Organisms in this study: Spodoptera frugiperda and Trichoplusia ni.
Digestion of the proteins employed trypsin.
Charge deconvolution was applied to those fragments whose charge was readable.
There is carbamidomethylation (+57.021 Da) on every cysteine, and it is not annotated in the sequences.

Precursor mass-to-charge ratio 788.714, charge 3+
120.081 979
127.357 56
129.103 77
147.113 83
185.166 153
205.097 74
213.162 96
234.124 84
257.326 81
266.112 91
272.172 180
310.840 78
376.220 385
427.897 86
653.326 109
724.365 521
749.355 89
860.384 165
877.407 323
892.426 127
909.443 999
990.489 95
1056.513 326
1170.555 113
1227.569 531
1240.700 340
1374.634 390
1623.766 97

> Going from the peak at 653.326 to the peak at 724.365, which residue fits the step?
Gap 71.039: alanine (A), residue mass 71.037.

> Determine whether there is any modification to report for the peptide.
Yes, the peptide bears oxidation on M3.

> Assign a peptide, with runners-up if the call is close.
#1 VIM[+15.9949]TSSNAGIFGNFGQANYSAAK	99%

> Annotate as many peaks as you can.
mz,ion
909.44,y9
120.08,imm F
1227.57,y12
724.37,y7
1374.63,y13
376.22,y4
1056.51,y10
877.41,b9
860.38,b9-NH3
185.17,a2
892.43,y9-NH3
1170.56,y11
653.33,y6
1623.77,b16-NH3
213.16,b2
990.49,b10
749.36,b7
147.11,y1
129.10,y1-H2O
205.10,internal FG

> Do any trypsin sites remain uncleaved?
No missed sites.

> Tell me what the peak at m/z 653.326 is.
m/z 653.326: y6, the last 6 residues (NYSAAK), charge 1+.

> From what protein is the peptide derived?
Peroxisomal multifunctional enzyme type 2 (LOC118265656, A0A9R0CZG3, Spodoptera frugiperda), residues 144 to 166 (shared; other genes: 1).

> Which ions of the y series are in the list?
y1, y4, y6, y7, y9, y10, y11, y12 and y13.